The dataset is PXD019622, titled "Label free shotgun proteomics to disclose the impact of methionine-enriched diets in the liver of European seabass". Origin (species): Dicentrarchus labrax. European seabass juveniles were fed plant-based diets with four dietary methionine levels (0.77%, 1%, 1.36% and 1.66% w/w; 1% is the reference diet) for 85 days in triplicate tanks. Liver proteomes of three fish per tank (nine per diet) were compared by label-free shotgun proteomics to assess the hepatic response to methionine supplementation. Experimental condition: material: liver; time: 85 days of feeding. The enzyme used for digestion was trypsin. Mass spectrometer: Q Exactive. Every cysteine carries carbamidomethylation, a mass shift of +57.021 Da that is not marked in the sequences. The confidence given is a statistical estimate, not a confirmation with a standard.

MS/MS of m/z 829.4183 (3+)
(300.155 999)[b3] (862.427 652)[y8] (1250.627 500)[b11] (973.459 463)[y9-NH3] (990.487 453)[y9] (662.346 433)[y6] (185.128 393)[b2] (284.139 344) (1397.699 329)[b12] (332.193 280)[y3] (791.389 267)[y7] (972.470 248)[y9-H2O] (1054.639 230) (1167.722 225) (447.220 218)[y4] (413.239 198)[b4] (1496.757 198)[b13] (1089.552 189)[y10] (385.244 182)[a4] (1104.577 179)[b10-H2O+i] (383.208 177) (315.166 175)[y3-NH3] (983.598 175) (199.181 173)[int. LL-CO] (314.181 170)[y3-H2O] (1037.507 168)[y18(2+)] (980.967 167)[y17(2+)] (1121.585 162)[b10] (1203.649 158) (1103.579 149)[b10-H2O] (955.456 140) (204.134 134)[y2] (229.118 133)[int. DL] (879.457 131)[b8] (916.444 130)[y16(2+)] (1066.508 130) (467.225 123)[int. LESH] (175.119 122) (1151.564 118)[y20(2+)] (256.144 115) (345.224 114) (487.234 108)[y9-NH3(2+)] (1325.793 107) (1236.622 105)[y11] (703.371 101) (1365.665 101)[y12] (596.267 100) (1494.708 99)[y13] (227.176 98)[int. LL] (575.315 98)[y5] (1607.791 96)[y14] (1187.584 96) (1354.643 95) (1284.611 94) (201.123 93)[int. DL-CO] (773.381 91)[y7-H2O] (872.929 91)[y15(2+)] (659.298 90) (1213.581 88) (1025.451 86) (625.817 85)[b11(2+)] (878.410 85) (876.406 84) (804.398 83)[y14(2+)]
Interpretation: LADLLESHLEEFVQAESKDQGK
P(correct): 0.99
Alternative assignments: none in contention
Chemical formula: C108H172N28O39
Precursor error: -0.2 ppm
Intensity explained: 76%
From protein: 2-aminomuconic semialdehyde dehydrogenase (aldh8a1, A0A8C4E694)
Location: 75-96